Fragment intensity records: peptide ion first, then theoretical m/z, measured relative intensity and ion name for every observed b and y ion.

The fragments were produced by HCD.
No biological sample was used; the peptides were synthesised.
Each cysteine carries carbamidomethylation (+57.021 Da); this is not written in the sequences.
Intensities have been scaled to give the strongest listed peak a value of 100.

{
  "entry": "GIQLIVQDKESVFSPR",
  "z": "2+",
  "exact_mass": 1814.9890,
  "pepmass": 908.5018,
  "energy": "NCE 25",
  "mass_to_charge": [171.113, 175.119, 272.172, 299.171, 359.204, 412.255, 506.272, 525.340, 596.801, 605.341, 624.408, 646.336, 692.373, 702.878, 752.466, 759.420, 821.415, 823.449, 867.493, 879.991, 949.510, 995.588, 1064.537, 1124.631, 1192.596, 1211.663, 1291.664, 1404.748, 1457.800, 1517.832, 1544.832],
  "height": [9, 3, 20, 85, 27, 100, 20, 57, 2, 6, 31, 16, 22, 20, 6, 33, 23, 47, 10, 3, 35, 3, 32, 10, 55, 2, 76, 25, 6, 10, 4],
  "ion": ["b2", "y1", "y2", "b3", "y3", "b4", "y4", "b5", "y10^2", "y5", "b6", "y11^2", "y6", "y12^2", "b7", "y13^2", "y7", "y14^2", "b8", "y15^2", "y8", "b9", "y9", "b10", "y10", "b11", "y11", "y12", "b13", "y13", "b14"]
}

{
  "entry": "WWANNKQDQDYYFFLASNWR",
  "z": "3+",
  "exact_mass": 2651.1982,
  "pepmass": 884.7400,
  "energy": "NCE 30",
  "mass_to_charge": [175.119, 373.166, 444.203, 475.241, 562.273, 633.310, 643.781, 725.313, 746.394, 893.463, 1040.531, 1047.987, 1140.527, 1203.595, 1233.567, 1366.658],
  "height": [10, 20, 7, 10, 43, 86, 8, 14, 69, 100, 80, 7, 16, 28, 9, 15],
  "ion": ["y1", "b2", "b3", "y3", "y4", "y5", "b10^2", "b11^2", "y6", "y7", "y8", "y16^2", "y18^2", "y9", "y19^2", "y10"]
}

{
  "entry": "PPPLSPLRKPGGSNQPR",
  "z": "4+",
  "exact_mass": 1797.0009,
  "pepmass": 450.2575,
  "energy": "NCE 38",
  "mass_to_charge": [175.119, 195.113, 272.172, 405.250, 436.249, 514.273, 535.306, 567.657, 653.871, 697.387, 753.929, 802.455, 812.401],
  "height": [37, 11, 29, 6, 7, 13, 23, 12, 47, 100, 58, 47, 13],
  "ion": ["y1", "b2", "y2", "b4", "y12^3", "y4", "y15^3", "y16^3", "y12^2", "y13^2", "y14^2", "y15^2", "y8"]
}

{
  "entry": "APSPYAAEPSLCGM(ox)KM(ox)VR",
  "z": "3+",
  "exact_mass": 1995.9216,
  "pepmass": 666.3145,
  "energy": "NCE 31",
  "mass_to_charge": [169.097, 175.119, 256.129, 274.187, 457.206, 513.748, 516.245, 557.264, 587.282, 605.791, 670.312, 705.831, 741.349, 753.375, 787.362, 822.881, 871.407, 913.405, 914.923, 963.450, 971.447, 1026.489, 1113.521, 1210.574, 1339.617, 1410.654],
  "height": [54, 12, 39, 3, 7, 7, 8, 7, 8, 100, 18, 39, 76, 14, 11, 47, 60, 20, 37, 2, 2, 6, 8, 43, 4, 6],
  "ion": ["b2", "y1", "b3", "y2", "y7^2", "y8^2", "b5", "y9^2", "b6", "y10^2", "y11^2", "y12^2", "y13^2", "y6", "b8", "y14^2", "y15^2", "y7", "y16^2", "y17^2", "b10", "y8", "y9", "y10", "y11", "y12"]
}

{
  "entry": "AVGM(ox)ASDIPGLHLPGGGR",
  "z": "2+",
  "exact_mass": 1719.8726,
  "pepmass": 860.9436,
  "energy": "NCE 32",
  "mass_to_charge": [171.113, 175.119, 228.134, 232.140, 289.162, 346.183, 375.170, 443.236, 446.207, 480.772, 533.239, 537.314, 556.320, 638.344, 648.266, 673.862, 693.379, 747.380, 761.350, 775.891, 806.463, 825.425, 863.485, 915.424, 960.537, 1028.508, 1073.621, 1165.567, 1188.648, 1275.680, 1278.651, 1346.718],
  "height": [3, 3, 8, 1, 1, 3, 7, 66, 4, 9, 1, 6, 15, 1, 10, 2, 15, 2, 6, 7, 2, 1, 5, 1, 100, 1, 14, 6, 8, 13, 7, 10],
  "ion": ["b2", "y1", "b3", "y2", "y3", "y4", "b4", "y5", "b5", "y10^2", "b6", "y11^2", "y6", "y13^2", "b7", "y14^2", "y7", "y15^2", "b8", "y16^2", "y8", "y17^2", "y9", "b10", "y10", "b11", "y11", "b12", "y12", "y13", "b13", "y14"]
}

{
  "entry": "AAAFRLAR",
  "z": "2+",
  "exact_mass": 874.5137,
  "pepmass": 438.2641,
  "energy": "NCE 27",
  "mass_to_charge": [143.081, 175.119, 214.119, 246.156, 331.708, 359.240, 367.227, 402.746, 517.288, 630.372, 701.409, 733.447],
  "height": [74, 100, 31, 7, 7, 45, 16, 17, 7, 18, 77, 7],
  "ion": ["b2", "y1", "b3", "y2", "y5^2", "y3", "y6^2", "y7^2", "b5", "b6", "b7", "y6"]
}

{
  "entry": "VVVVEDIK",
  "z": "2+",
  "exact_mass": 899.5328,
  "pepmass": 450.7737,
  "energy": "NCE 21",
  "mass_to_charge": [147.113, 199.144, 260.197, 298.213, 351.705, 375.224, 397.281, 401.239, 504.266, 526.324, 603.335, 641.350, 702.403, 801.472],
  "height": [1, 40, 6, 6, 5, 1, 1, 2, 5, 1, 18, 1, 100, 8],
  "ion": ["y1", "b2", "y2", "b3", "y6^2", "y3", "b4", "y7^2", "y4", "b5", "y5", "b6", "y6", "y7"]
}

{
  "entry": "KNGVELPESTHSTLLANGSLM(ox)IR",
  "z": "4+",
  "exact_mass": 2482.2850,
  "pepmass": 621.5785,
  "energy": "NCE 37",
  "mass_to_charge": [175.119, 243.145, 288.203, 399.235, 435.238, 528.272, 528.278, 548.323, 596.801, 635.354, 640.318, 641.362, 690.841, 692.376, 747.383, 803.925, 806.419, 877.456, 1055.537],
  "height": [65, 13, 38, 18, 97, 44, 44, 79, 34, 52, 50, 67, 72, 100, 77, 39, 57, 30, 24],
  "ion": ["y1", "b2", "y2", "b4", "y3", "b10^2", "b5", "y4", "b11^2", "y5", "b12^2", "b6", "b13^2", "y6", "b14^2", "b15^2", "y7", "y8", "b10"]
}